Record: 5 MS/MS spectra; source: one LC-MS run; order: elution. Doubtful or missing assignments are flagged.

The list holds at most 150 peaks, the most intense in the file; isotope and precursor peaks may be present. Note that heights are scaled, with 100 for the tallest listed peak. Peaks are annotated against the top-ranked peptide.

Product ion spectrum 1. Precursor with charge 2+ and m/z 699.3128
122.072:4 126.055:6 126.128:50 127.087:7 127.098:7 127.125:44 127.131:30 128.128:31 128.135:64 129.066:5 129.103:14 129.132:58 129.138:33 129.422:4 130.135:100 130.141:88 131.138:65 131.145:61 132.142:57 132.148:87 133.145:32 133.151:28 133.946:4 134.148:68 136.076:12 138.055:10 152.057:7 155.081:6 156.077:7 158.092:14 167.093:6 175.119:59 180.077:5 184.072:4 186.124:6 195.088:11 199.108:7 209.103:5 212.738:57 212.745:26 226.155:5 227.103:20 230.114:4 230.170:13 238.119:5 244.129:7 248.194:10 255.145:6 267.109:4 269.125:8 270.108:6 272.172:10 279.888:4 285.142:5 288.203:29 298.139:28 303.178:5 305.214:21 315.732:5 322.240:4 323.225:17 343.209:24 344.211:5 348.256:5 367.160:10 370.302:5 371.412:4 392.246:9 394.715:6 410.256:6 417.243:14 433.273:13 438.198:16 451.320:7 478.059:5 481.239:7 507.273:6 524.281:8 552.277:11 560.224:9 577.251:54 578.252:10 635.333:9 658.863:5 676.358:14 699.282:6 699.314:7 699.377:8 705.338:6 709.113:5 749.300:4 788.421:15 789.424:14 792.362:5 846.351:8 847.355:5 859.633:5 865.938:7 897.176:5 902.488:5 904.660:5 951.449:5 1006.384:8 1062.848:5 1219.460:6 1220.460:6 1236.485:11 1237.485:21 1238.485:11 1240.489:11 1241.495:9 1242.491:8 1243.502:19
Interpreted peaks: 175.119 = y1+, 303.178 = y2+, 577.251 = y4+, 749.300 = y6+, 846.351 = y7+, 1006.384 = y8+, 392.246 = b1+, 552.277 = b2+, 158.092 = y1-NH3+, 560.224 = y4-NH3+, 524.281 = a2+, 699.314 = p++, 270.108 = internal PGD, 305.214 = cleaved tag, 126.128 = reporter ion, 127.125 = reporter ion, 127.131 = reporter ion, 128.128 = reporter ion, 128.135 = reporter ion, 129.132 = reporter ion, 129.138 = reporter ion, 130.135 = reporter ion, 130.141 = reporter ion, 131.138 = reporter ion, 131.145 = reporter ion, 132.142 = reporter ion, 132.148 = reporter ion, 133.145 = reporter ion, 133.151 = reporter ion, 134.148 = reporter ion, 578.252 = y4+ isotope, 847.355 = y7+ isotope
Candidates:
1) [TMTpro]-SC[Carbamidomethyl]PGDC[Carbamidomethyl]NQR | 80%
2) another sequence or form | 20%

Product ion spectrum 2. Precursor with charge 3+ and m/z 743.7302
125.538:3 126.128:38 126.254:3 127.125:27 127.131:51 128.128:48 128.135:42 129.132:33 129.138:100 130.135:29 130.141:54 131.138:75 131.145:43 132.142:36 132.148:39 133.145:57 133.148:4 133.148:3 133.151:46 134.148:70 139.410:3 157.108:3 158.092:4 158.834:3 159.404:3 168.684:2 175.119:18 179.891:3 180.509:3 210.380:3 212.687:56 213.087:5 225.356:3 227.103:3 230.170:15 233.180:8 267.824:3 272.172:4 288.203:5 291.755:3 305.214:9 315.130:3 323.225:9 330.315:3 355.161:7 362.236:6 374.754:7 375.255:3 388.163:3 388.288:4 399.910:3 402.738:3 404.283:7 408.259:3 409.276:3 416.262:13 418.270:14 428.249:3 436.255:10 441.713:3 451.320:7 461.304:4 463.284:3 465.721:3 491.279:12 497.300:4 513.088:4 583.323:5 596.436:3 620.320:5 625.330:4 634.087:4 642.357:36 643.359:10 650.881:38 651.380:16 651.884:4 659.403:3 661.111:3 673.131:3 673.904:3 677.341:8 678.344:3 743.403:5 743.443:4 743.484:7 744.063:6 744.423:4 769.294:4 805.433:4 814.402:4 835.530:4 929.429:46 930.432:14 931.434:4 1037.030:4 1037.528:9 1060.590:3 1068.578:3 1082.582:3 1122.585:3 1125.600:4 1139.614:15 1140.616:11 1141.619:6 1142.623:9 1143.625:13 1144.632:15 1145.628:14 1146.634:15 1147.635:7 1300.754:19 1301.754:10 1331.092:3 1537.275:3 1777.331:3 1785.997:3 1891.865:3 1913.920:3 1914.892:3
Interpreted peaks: 175.119 = y1+, 288.203 = y2+, 416.262 = y3+, 642.357 = y5+, 1300.754 = y8+, 650.881 = y8++, 805.433 = y11++, 362.236 = b1+, 491.279 = b2+, 620.320 = b3+, 677.341 = b4+, 814.402 = b5+, 929.429 = b6+, 157.108 = y1-H2O+, 158.092 = y1-NH3+, 625.330 = y5-NH3+, 463.284 = a2+, 355.161 = internal PEQ, 659.403 = internal PK[TMTpro]E, 305.214 = cleaved tag, 126.128 = reporter ion, 127.125 = reporter ion, 127.131 = reporter ion, 128.128 = reporter ion, 128.135 = reporter ion, 129.132 = reporter ion, 129.138 = reporter ion, 130.135 = reporter ion, 130.141 = reporter ion, 131.138 = reporter ion, 131.145 = reporter ion, 132.142 = reporter ion, 132.148 = reporter ion, 133.145 = reporter ion, 133.148 = reporter ion, 133.148 = reporter ion, 133.151 = reporter ion, 134.148 = reporter ion, 643.359 = y5+ isotope, 651.380 = y8++ isotope, 651.884 = y8++ 2nd isotope, 678.344 = b4+ isotope, 930.432 = b6+ isotope, 931.434 = b6+ 2nd isotope, 1301.754 = y8+ isotope
Candidates:
1) [TMTpro]-GEEGHDPK[TMTpro]EPEQLR | 99%
Modifications: a TMTpro tag on the N-terminus and a TMTpro tag on K8
Monoisotopic mass: 2228.1683 Da
Organism: Rattus norvegicus

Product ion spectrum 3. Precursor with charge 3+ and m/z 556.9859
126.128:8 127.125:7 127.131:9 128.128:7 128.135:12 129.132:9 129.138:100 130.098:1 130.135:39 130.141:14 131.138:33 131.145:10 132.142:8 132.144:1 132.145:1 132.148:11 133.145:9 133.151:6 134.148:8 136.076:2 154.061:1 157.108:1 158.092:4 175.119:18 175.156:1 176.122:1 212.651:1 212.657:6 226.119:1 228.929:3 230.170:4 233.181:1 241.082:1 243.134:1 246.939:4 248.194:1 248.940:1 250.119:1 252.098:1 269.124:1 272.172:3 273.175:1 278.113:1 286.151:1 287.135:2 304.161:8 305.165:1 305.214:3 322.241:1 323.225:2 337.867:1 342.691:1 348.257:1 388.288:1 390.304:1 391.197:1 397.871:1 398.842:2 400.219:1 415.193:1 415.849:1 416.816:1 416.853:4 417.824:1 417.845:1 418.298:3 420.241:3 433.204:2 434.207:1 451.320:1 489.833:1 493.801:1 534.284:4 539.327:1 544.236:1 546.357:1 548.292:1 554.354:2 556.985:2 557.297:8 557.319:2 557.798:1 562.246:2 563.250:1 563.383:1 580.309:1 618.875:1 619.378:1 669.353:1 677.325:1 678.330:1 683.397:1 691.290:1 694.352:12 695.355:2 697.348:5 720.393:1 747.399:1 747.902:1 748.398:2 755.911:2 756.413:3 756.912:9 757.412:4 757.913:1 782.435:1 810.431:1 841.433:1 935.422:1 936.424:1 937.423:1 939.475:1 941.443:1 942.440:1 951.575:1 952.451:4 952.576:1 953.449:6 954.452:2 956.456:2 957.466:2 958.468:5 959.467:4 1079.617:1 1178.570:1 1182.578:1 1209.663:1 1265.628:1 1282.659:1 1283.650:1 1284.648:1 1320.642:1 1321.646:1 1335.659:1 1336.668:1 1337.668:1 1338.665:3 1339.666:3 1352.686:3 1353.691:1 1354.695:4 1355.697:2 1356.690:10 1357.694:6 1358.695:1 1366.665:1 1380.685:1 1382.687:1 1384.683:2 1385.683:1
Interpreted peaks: 175.119 = y1+, 304.161 = y2+, 433.204 = y3+, 562.246 = y4+, 691.290 = y5+, 418.298 = b1+, 546.357 = b2+, 489.833 = b3++, 554.354 = b4++, 618.875 = b5++, 683.397 = b6++, 157.108 = y1-H2O+, 158.092 = y1-NH3+, 286.151 = y2-H2O+, 287.135 = y2-NH3+, 415.193 = y3-H2O+, 544.236 = y4-H2O+, 390.304 = a1+, 556.985 = p+++, 305.214 = cleaved tag, 126.128 = reporter ion, 127.125 = reporter ion, 127.131 = reporter ion, 128.128 = reporter ion, 128.135 = reporter ion, 129.132 = reporter ion, 129.138 = reporter ion, 130.135 = reporter ion, 130.141 = reporter ion, 131.138 = reporter ion, 131.145 = reporter ion, 132.142 = reporter ion, 132.144 = reporter ion, 132.145 = reporter ion, 132.148 = reporter ion, 133.145 = reporter ion, 133.151 = reporter ion, 134.148 = reporter ion, 176.122 = y1+ isotope, 305.165 = y2+ isotope, 434.207 = y3+ isotope, 557.319 = p+++ isotope, 563.250 = y4+ isotope, 619.378 = b5++ isotope
Candidates:
1) [TMTpro]-LQK[TMTpro]EEEER | 98%
Modifications: a TMTpro tag on the N-terminus and a TMTpro tag on K3
Monoisotopic mass: 1667.9339 Da
Organism: Rattus norvegicus

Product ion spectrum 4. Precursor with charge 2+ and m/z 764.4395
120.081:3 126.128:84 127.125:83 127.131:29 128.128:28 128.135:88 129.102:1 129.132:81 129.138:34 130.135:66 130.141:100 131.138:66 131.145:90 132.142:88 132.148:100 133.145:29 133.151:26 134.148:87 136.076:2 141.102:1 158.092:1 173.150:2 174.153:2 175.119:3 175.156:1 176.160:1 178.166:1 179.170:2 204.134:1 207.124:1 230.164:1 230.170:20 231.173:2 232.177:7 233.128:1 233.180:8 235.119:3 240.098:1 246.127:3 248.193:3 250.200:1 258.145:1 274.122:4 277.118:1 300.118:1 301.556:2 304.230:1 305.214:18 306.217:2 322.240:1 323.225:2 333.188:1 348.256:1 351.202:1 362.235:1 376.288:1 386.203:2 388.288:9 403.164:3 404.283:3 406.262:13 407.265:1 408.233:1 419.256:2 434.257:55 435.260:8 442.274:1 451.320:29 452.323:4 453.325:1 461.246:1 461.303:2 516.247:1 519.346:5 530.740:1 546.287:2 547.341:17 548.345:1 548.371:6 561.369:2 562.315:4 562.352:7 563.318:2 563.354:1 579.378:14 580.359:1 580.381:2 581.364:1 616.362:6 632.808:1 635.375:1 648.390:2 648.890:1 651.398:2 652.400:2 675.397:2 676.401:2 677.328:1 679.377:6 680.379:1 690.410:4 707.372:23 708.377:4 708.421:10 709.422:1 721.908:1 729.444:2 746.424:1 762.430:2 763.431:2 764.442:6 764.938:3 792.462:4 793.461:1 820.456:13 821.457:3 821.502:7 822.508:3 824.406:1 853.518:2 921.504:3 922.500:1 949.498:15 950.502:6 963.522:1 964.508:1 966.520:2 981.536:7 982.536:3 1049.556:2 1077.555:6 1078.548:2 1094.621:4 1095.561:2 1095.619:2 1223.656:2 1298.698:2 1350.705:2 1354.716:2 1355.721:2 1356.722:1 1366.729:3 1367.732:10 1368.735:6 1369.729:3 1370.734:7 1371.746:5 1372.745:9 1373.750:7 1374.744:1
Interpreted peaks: 451.320 = y1+, 579.378 = y2+, 708.421 = y3+, 821.502 = y4+, 981.536 = y5+, 1094.621 = y6+, 434.257 = b1+, 547.341 = b2+, 707.372 = b3+, 820.456 = b4+, 949.498 = b5+, 1077.555 = b6+, 561.369 = y2-H2O+, 562.352 = y2-NH3+, 690.410 = y3-H2O+, 963.522 = y5-H2O+, 964.508 = y5-NH3+, 406.262 = a1+, 519.346 = a2+, 679.377 = a3+, 792.462 = a4+, 921.504 = a5+, 1049.556 = a6+, 764.442 = p++, 246.127 = internal IC[Carbamidomethyl]-CO, 274.122 = internal IC[Carbamidomethyl], 403.164 = internal C[Carbamidomethyl]LE, 516.247 = internal IC[Carbamidomethyl]LE, 305.214 = cleaved tag, 126.128 = reporter ion, 127.125 = reporter ion, 127.131 = reporter ion, 128.128 = reporter ion, 128.135 = reporter ion, 129.132 = reporter ion, 129.138 = reporter ion, 130.135 = reporter ion, 130.141 = reporter ion, 131.138 = reporter ion, 131.145 = reporter ion, 132.142 = reporter ion, 132.148 = reporter ion, 133.145 = reporter ion, 133.151 = reporter ion, 134.148 = reporter ion, 306.217 = cleaved tag isotope, 407.265 = a1+ isotope, 435.260 = b1+ isotope, 452.323 = y1+ isotope, 453.325 = y1+ 2nd isotope, 548.345 = b2+ isotope, 563.354 = y2-NH3+ isotope, 580.381 = y2+ isotope, 680.379 = a3+ isotope, 708.377 = b3+ isotope, 709.422 = y3+ isotope, 764.938 = p++ isotope, 793.461 = a4+ isotope, 821.457 = b4+ isotope, 822.508 = y4+ isotope, 922.500 = a5+ isotope, 950.502 = b5+ isotope, 982.536 = y5+ isotope, 1095.619 = y6+ isotope
Candidates:
1) [TMTpro]-EIC[Carbamidomethyl]LEQK[TMTpro] | 90%
Modifications: a TMTpro tag on the N-terminus, carbamidomethylation on C3 and a TMTpro tag on K7
Monoisotopic mass: 1526.8624 Da

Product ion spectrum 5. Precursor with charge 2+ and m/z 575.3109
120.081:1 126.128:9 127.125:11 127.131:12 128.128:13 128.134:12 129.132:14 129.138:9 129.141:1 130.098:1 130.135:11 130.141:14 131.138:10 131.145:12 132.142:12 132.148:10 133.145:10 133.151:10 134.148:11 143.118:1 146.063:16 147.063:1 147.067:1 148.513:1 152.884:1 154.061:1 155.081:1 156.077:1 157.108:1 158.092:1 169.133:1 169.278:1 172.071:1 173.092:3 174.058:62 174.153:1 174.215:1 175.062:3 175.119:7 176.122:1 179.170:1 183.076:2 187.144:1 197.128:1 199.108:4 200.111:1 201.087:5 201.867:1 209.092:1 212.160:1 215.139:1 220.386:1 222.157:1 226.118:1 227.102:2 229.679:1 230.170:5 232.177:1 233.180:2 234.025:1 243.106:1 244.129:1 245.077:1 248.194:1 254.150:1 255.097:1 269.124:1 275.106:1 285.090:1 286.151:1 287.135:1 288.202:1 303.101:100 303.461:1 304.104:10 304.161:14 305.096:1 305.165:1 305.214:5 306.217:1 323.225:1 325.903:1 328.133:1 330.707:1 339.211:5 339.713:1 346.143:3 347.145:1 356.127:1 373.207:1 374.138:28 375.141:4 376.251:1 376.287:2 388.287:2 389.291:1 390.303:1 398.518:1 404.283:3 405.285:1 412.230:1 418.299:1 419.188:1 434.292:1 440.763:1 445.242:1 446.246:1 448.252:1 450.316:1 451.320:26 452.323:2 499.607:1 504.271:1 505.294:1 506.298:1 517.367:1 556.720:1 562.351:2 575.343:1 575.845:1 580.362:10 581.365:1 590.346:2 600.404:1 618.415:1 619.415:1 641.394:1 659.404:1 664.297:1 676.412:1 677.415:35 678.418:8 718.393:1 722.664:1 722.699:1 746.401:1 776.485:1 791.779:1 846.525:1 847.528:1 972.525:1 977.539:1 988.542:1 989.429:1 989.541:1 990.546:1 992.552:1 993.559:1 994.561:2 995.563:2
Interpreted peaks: 451.320 = y1+, 580.362 = y2+, 677.415 = y3+, 776.485 = y4+, 174.058 = b1+, 303.101 = b2+, 374.138 = b3+, 434.292 = y1-NH3+, 562.351 = y2-H2O+, 659.404 = y3-H2O+, 285.090 = b2-H2O+, 356.127 = b3-H2O+, 146.063 = a1+, 275.106 = a2+, 346.143 = a3+, 169.133 = internal VP-CO, 173.092 = internal EA-CO, 183.076 = internal EA-H2O, 197.128 = internal VP, 199.108 = internal PE-CO, 201.087 = internal EA, 209.092 = internal PE-H2O, 227.102 = internal PE, 305.214 = cleaved tag, 126.128 = reporter ion, 127.125 = reporter ion, 127.131 = reporter ion, 128.128 = reporter ion, 128.134 = reporter ion, 129.132 = reporter ion, 129.138 = reporter ion, 129.141 = reporter ion, 130.135 = reporter ion, 130.141 = reporter ion, 131.138 = reporter ion, 131.145 = reporter ion, 132.142 = reporter ion, 132.148 = reporter ion, 133.145 = reporter ion, 133.151 = reporter ion, 134.148 = reporter ion, 147.067 = a1+ isotope, 175.062 = b1+ isotope, 200.111 = internal PE-CO isotope, 304.104 = b2+ isotope, 306.217 = cleaved tag isotope, 347.145 = a3+ isotope, 375.141 = b3+ isotope, 452.323 = y1+ isotope, 581.365 = y2+ isotope, 678.418 = y3+ isotope
Candidates:
1) [Acetyl]-MEAVPEK[TMTpro] | 80%
2) another sequence or form | 20%

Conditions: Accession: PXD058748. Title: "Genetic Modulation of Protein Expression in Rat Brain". Species sampled: Rattus norvegicus. Sample details: material: whole brain. Digestion protease: trypsin. The mass spectrometer used was Orbitrap Fusion, with HCD as the fragmentation method.